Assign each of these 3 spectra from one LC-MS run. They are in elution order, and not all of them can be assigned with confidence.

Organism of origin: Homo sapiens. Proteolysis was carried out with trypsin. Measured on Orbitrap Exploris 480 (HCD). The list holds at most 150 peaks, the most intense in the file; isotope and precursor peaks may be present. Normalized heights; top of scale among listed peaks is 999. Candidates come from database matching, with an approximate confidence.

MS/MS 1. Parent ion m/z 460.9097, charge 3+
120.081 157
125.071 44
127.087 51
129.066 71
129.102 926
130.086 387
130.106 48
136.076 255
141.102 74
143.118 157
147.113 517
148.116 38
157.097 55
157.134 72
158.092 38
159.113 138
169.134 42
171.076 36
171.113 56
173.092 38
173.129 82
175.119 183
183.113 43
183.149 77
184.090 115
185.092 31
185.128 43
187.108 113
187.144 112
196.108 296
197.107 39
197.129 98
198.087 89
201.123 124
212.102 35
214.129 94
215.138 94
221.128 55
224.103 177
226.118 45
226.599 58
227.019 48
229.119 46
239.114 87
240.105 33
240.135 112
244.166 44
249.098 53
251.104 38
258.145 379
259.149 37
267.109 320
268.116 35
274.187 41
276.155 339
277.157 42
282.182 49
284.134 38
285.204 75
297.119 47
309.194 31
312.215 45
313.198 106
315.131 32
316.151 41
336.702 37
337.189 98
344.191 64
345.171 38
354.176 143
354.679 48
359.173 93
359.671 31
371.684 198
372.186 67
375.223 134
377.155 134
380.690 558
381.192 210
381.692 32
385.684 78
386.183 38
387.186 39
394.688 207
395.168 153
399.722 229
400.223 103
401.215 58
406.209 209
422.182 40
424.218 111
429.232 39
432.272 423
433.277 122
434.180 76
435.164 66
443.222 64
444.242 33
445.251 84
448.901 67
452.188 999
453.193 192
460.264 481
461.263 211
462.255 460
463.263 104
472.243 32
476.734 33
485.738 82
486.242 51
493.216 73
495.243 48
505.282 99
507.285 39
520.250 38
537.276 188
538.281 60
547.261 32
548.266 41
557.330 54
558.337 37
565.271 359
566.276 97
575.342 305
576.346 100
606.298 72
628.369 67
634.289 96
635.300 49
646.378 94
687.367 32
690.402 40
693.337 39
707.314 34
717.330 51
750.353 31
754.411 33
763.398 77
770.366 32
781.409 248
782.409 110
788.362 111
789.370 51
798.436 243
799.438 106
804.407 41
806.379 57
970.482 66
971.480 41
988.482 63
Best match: HEQGLST[-18.0106]ALSVEK - 0.55 or HEQGLS[-18.0106]TALSVEK - 0.35
These differ only in where the modification sits.
Precursor neutral mass: 1379.707 Da
Identified fragments (best match): 129.102 y1-H2O; 130.086 y1-NH3; 130.106 y1-H2O isotope; 143.118 int(GL-CO); 147.113 y1; 148.116 y1 isotope; 157.134 int(AL-CO); 159.113 int(SV-CO); 171.076 int(ST[-18.0106]); 171.113 int(GL); 173.129 int(LS-CO); 183.113 int(LS-H2O); 185.128 int(AL); 187.108 int(SV); 198.087 b3++; 201.123 int(LS); 226.599 b4++; 229.119 int(VE); 239.114 a2; 249.098 b2-H2O; 258.145 y2-H2O; 259.149 y2-H2O isotope; 267.109 b2; 276.155 y2; 277.157 y2 isotope; 297.119 int(EQG-H2O); 315.131 int(EQG); 316.151 int(SVE); 359.173 b7-H2O++; 375.223 y3; 377.155 b3-H2O; 394.688 b8-H2O++; 395.168 b3; 399.722 y8-H2O++; 400.223 y8-H2O++ isotope; 429.232 int(LSVE); 434.180 b4-H2O; 435.164 b4-NH3; 444.242 y4-H2O; 452.188 b4; 453.193 b4 isotope; 495.243 b10-NH3++; 537.276 a5; 538.281 a5 isotope; 547.261 b5-H2O; 557.330 y5-H2O; 558.337 y5-H2O isotope; 565.271 b5; 566.276 b5 isotope; 575.342 y5; 576.346 y5 isotope; 628.369 y6-H2O; 634.289 b6-H2O; 646.378 y6; 717.330 b7-H2O; 788.362 b8-H2O; 789.370 b8-H2O isotope; 798.436 y8-H2O; 799.438 y8-H2O isotope; 806.379 b8; 988.482 b10-H2O

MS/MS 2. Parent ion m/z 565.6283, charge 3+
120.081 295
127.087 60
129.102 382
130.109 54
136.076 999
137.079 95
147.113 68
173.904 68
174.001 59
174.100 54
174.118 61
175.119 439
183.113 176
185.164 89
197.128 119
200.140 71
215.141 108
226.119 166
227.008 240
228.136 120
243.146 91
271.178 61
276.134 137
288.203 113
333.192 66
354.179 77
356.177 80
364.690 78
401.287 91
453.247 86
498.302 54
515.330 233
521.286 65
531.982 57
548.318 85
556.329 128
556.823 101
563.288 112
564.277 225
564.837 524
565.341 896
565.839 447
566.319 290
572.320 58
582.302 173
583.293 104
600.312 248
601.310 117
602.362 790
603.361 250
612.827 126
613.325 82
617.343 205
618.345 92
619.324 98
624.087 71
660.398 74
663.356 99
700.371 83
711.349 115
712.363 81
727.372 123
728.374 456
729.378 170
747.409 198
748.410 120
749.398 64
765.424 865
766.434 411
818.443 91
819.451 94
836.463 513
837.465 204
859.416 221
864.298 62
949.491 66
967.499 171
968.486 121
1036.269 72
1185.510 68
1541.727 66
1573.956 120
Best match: [-18.0106]-EVNKFQMAYSNLLR - 0.70
Precursor neutral mass: 1693.863 Da
Identified fragments: 120.081 F immonium; 136.076 Y immonium; 137.079 Y immonium isotope; 175.119 y1; 183.113 a2; 200.140 int(NL-CO); 228.136 int(NL); 243.146 int(NK); 271.178 y2-NH3; 276.134 int(FQ); 288.203 y2; 356.177 b6-NH3++; 364.690 b6++; 401.287 y3; 453.247 b4; 498.302 y4-NH3; 515.330 y4; 572.320 a5; 582.302 b5-H2O; 583.293 b5-NH3; 600.312 b5; 601.310 b5 isotope; 602.362 y5; 603.361 y5 isotope; 711.349 b6-NH3; 728.374 b6; 729.378 b6 isotope; 747.409 y6-H2O; 748.410 y6-H2O isotope; 765.424 y6; 766.434 y6 isotope; 836.463 y7; 837.465 y7 isotope; 859.416 b7; 949.491 y8-H2O; 967.499 y8

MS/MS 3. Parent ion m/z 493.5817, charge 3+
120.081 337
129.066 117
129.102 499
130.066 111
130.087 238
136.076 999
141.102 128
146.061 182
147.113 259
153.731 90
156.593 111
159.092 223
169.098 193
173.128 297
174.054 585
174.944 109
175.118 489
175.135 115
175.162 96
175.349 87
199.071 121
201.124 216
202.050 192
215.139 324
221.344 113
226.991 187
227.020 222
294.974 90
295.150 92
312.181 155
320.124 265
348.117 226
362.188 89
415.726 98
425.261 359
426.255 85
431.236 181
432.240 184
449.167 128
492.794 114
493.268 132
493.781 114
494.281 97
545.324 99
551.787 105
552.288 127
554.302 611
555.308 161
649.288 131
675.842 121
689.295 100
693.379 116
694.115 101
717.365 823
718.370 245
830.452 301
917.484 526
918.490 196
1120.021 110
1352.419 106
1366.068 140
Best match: TW[+31.9898]ELSLYELHR - 0.90
Calculated mass: 1477.7201 Da
Cleavages seen: 9 of 10
Precursor neutral mass: 1477.723 Da
Order taken from the database: T1-W2
Identified fragments: 136.076 Y immonium; 156.593 y2++; 159.092 W immonium; 173.128 int(LS-CO); 175.118 y1; 201.124 int(LS); 295.150 y2-NH3; 312.181 y2; 320.124 b2; 348.117 int(W[+31.9898]E); 415.726 y6++; 425.261 y3; 449.167 b3; 554.302 y4; 555.308 y4 isotope; 649.288 b5; 717.365 y5; 718.370 y5 isotope; 830.452 y6; 917.484 y7; 918.490 y7 isotope